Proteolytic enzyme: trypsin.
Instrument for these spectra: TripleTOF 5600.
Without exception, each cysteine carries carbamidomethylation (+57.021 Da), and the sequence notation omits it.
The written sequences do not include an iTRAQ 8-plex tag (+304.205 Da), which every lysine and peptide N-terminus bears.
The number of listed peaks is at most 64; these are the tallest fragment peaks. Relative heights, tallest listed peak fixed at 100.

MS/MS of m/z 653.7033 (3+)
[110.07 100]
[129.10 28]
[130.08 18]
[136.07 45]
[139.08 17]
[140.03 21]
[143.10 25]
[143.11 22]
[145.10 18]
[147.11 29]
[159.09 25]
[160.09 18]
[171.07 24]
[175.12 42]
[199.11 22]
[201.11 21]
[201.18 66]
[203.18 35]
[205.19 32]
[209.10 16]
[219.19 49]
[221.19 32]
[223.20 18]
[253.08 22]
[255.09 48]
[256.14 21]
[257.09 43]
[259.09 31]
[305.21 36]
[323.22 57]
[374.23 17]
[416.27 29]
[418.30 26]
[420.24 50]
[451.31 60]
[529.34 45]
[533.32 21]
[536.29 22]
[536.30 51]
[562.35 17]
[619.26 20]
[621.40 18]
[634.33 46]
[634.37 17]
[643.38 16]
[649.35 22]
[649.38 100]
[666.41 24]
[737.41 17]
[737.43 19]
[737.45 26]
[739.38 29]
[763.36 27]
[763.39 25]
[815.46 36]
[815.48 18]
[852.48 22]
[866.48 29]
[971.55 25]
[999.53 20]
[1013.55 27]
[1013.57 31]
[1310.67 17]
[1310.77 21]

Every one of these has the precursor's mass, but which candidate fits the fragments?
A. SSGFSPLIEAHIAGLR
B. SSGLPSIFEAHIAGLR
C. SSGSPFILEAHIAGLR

B: SSGLPSIFEAHIAGLR.

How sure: 99%
What each peak is: 110.07: imm H; 175.12: y1+; 305.21: intact tag; 529.34: y5+; 536.30: b3+; 649.38: b4+; 666.41: y6+; 737.43: y7+; 815.46: b6-H2O+; 866.48: y8+; 1013.55: y9+